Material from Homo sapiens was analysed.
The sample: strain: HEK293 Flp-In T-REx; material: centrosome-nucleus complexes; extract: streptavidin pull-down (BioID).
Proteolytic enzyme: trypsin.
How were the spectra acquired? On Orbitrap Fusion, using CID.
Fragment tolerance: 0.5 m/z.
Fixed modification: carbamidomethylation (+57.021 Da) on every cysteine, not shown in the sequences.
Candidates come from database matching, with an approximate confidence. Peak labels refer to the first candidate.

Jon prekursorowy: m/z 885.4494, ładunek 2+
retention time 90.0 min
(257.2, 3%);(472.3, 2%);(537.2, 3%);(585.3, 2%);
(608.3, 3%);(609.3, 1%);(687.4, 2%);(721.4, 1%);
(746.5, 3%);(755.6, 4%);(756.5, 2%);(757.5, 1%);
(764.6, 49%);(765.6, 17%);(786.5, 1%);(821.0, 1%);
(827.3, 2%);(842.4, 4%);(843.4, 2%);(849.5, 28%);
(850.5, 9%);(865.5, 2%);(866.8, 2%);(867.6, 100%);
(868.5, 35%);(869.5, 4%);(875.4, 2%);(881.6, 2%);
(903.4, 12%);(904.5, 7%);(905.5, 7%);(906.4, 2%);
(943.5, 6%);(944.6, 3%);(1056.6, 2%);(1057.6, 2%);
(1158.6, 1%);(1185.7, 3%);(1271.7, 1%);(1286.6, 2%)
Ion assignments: 257.2 is y2, 842.4 is y8, 943.5 is y9, 472.3 is y9 2+, 1056.6 is y10, 1185.7 is y11, 764.6 is y15 2+, 585.3 is b6, 755.6 is y15-H2O 2+, 843.4 is y8 M+1, 944.6 is y9 M+1, 1057.6 is y10 M+1
Potential peptides:
- ELPGSTELTGSTNLITH | 0.99
Molecular formula: C75H124N20O29
Calculated mass: 1768.8843 Da
Mass error: -0.0 ppm
Explained intensity: 24%
Bond coverage: 6 of 16
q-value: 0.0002
Species: Homo sapiens
Order not shown by the fragments: E1-L2, P3-T6, G10-I15, T16-H17